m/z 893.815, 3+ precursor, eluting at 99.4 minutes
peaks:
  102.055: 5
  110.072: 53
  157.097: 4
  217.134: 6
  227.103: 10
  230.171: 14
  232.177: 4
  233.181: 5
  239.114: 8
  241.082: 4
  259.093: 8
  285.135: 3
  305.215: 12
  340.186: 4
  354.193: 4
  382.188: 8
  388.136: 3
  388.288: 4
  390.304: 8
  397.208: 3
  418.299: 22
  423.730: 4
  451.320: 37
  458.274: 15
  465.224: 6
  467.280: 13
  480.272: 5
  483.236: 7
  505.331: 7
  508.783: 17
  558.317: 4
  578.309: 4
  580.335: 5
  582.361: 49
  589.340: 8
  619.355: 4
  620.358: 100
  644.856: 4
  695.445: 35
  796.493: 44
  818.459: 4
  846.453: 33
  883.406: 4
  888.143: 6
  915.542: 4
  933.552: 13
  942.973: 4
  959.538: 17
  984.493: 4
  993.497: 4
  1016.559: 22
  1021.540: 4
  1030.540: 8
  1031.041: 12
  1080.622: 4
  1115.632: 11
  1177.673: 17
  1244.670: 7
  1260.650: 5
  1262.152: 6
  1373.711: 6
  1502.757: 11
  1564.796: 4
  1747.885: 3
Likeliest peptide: [+304.2071]-LSDPELGVEEEPFHTIMK[+304.2071]
Assignment confidence: 0.99
Alternatives: -
Chemical formula: C108[13C]14H193N23[15N]4O37S; Theoretical neutral mass: 2678.4122 Da; Backbone bonds with an ion: 16 of 17; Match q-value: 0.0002; Taxon: Homo sapiens; Precursor neutral mass: 2678.423 Da; Order not shown by the fragments: P4-E5
Matched peaks: 102.055 [imm(E)]; 110.072 [imm(H)]; 157.097 [internal GV]; 227.103 [internal PE]; 239.114 [internal HT]; 241.082 [internal EE-H2O]; 259.093 [internal EE]; 285.135 [internal FH]; 305.215 [whole tag]; 340.186 [internal PEL]; 382.188 [internal PFH]; 388.136 [internal EEE]; 390.304 [a1]; 397.208 [internal PELG]; 418.299 [b1]; 451.320 [y1]; 458.274 [y5-H2O 2+]; 467.280 [y5 2+]; 483.236 [internal PFHT]; 505.331 [b2]; 580.335 [y7-H2O 2+]; 582.361 [y2]; 589.340 [y7 2+]; 620.358 [b3]; 644.856 [y8-H2O 2+]; 695.445 [y3]; 796.493 [y4]; 818.459 [a5]; 846.453 [b5]; 888.143 [prec-NH3 3+]; 915.542 [y5-H2O]; 933.552 [y5]; 959.538 [b6]; 1016.559 [b7]; 1021.540 [y15-H2O 2+]; 1030.540 [y15 2+]; 1031.041 [y15 2+ M+1]; 1080.622 [y6]; 1115.632 [b8]; 1177.673 [y7]; 1244.670 [b9]; 1373.711 [b10]; 1502.757 [b11]; 1564.796 [y10]

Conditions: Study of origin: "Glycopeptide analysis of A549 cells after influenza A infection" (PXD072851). Digestion was done with trypsin. The technique used to fragment the peptides was HCD.